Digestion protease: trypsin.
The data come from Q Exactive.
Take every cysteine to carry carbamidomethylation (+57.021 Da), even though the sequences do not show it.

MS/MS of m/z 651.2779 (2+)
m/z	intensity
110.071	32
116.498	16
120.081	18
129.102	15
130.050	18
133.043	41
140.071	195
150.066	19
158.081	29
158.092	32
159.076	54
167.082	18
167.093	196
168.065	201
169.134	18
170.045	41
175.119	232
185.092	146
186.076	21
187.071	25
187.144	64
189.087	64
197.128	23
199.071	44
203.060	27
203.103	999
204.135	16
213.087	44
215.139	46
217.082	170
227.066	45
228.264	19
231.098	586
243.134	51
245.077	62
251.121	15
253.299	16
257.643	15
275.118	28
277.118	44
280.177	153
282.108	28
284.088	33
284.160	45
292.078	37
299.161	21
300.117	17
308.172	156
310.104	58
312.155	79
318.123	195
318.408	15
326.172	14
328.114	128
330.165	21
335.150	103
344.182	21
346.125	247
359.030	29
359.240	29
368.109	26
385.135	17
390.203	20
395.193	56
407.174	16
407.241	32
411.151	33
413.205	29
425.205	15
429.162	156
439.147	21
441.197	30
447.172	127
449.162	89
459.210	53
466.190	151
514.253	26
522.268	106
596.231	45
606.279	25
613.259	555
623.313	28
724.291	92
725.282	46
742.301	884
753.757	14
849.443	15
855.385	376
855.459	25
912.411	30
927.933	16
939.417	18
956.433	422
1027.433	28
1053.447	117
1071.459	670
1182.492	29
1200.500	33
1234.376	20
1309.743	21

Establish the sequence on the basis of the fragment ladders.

The neutral mass of the precursor (m/z 651.2779, 2+) is 1300.541 Da.

y ladder from the C-terminus, baseline water + proton = 19.018:
y1 175.119: +156.101 = R
y2 335.150: +160.031 = C(+57.02)
y3 466.190: +131.040 = M
y4 613.259: +147.069 = F
y5 742.301: +129.042 = E
y6 855.385: +113.084 = L/I
y7 956.433: +101.048 = T
y8 1071.459: +115.026 = D
y9 1200.500: +129.041 = E
Step from the last y ion to MH+: 101.05 = T

Beginning at a proton (1.007), read the b ions from the N-terminus:
b2 231.098: +230.091 = a gap, perhaps E + T, or M + V
b3 346.125: +115.027 = D
b4 447.172: +101.047 = T

Spectrum assigned to TEDTIEFMCR (calc. 1300.543 Da). The steps do not tell L from I, so the letters chosen there are not shown by the ladders.

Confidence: high
Peak labels: 120.081: Imm-F; 133.043: Imm-C(cam); 158.092: y1-NH3; 175.119: y1; 187.144: internal TI-CO; 189.087: internal DT-CO; 197.128: internal TI-H2O; 199.071: internal DT-H2O; 203.103: a2; 213.087: b2-H2O; 215.139: internal TI; 217.082: internal DT; 227.066: internal ED-H2O; 231.098: b2; 243.134: internal IE; 245.077: internal ED; 277.118: internal EF; 292.078: internal MC; 312.155: internal DTI-H2O; 318.123: y2-NH3; 326.172: internal TIE-H2O; 328.114: b3-H2O; 330.165: internal DTI; 335.150: y2; 344.182: internal TIE; 346.125: b3; 390.203: internal IEF; 429.162: b4-H2O; 439.147: internal FMC; 447.172: b4; 449.162: y3-NH3; 459.210: internal EDTI; 466.190: y3; 596.231: y4-NH3; 613.259: y4; 724.291: y5-H2O; 742.301: y5; 855.385: y6; 956.433: y7; 1053.447: y8-H2O; 1071.459: y8; 1182.492: y9-H2O; 1200.500: y9